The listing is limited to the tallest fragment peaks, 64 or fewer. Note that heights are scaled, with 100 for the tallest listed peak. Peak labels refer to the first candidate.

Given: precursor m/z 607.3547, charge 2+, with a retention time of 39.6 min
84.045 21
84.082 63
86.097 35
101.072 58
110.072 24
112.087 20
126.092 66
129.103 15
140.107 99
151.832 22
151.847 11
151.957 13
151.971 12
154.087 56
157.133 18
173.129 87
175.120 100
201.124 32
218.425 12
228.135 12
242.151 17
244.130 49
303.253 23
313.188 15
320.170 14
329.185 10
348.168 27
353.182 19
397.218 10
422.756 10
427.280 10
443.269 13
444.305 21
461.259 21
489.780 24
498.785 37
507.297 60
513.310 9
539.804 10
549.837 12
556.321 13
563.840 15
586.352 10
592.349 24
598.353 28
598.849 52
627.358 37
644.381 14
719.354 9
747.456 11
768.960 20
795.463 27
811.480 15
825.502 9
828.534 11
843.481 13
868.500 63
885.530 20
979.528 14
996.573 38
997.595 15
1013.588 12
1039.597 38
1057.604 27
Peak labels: {"y1+": 175.120, "a2+": 173.129, "y7-NH3+": 868.500, "y8++": 507.297, "Imm-Q": 101.072, "prec-NH3++": 598.849, "b9+": 1039.597, "y8-NH3++": 498.785, "y5-NH3+": 627.358, "Imm-L/I": 86.097, "b2+": 201.124, "prec-H2O++": 598.353, "y3+": 444.305, "Imm-E-H2O": 84.045, "y7+": 885.530, "Imm-R-NH3": 112.087, "internal-LQ": 242.151, "y9++": 563.840, "y6-NH3+": 811.480, "internal-GK[Propionyl]A": 313.188, "y5+": 644.381, "y4-NH3+": 556.321, "y7++": 443.269, "y8+": 1013.588, "b3+": 329.185, "y3-NH3+": 427.280}
Possible sequences:
#1 SLQGK[Propionyl]AELRR [highly likely, 85%]
Modified residues: propionylation on K5; Chemical formula: C51H92N18O16; Monoisotopic mass: 1212.6939 Da; Precursor mass error: +0.8 ppm; Share of listed intensity explained: 49%; From protein: Dihydroorotate dehydrogenase (quinone), mitochondrial (DHODH, Q02127); Position in protein: 222-231; Observed mass: 1212.695 Da

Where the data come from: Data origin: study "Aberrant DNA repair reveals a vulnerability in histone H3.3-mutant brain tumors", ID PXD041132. Organism: Homo sapiens. Sample conditions: strain: U2OS; material: cells (histone gel bands from total extract). Digestion protease: trypsin. Note that the data were acquired on Q Exactive HF with HCD fragmentation.